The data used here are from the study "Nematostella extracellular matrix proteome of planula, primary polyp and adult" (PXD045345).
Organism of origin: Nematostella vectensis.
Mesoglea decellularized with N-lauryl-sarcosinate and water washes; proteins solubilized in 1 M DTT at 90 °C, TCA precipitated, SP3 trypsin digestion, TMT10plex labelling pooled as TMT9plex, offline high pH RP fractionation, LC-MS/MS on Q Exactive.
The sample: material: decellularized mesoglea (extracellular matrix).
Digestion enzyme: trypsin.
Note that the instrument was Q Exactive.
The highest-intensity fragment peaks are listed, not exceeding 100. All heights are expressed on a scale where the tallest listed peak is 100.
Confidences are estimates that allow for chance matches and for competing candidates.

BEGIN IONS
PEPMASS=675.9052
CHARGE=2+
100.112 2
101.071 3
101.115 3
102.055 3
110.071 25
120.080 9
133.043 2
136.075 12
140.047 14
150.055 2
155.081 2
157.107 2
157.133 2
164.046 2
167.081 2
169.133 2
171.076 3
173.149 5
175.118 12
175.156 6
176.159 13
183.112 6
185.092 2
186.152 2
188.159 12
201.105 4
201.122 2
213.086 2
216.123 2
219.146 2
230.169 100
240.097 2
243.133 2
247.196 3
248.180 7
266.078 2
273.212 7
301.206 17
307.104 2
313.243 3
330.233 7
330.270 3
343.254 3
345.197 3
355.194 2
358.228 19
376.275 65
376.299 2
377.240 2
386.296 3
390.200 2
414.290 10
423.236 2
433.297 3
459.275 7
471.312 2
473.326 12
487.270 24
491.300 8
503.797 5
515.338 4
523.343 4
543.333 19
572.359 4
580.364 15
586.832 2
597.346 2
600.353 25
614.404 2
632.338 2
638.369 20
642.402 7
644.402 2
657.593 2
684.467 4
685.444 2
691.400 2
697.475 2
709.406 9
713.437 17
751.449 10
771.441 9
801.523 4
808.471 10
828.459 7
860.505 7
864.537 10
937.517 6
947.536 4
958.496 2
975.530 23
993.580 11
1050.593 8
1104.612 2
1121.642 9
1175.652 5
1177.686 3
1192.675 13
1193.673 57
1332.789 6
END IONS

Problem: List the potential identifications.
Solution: {"[TMT6plex]-ALEVEGFK[TMT6plex]": "confident, 99%"}

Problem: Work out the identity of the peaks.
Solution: imm(E) (102.055) | imm(F) (120.080) | intact tag (230.169) | a1 (273.212) | b1 (301.206) | y1 (376.275) | a2 (386.296) | b2 (414.290) | a3 (515.338) | y2 (523.343) | b3 (543.333) | y3 (580.364) | a4 (614.404) | b4 (642.402) | y4-H2O (691.400) | y4 (709.406) | b5 (771.441) | y5 (808.471) | b6 (828.459) | y6 (937.517) | a7 (947.536) | b7 (975.530) | y7 (1050.593)

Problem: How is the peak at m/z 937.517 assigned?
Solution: You are looking at y6 at m/z 937.517, which corresponds to the last 6 residues (EVEGFK), charge 1+.

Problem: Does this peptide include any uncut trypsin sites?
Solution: It has none.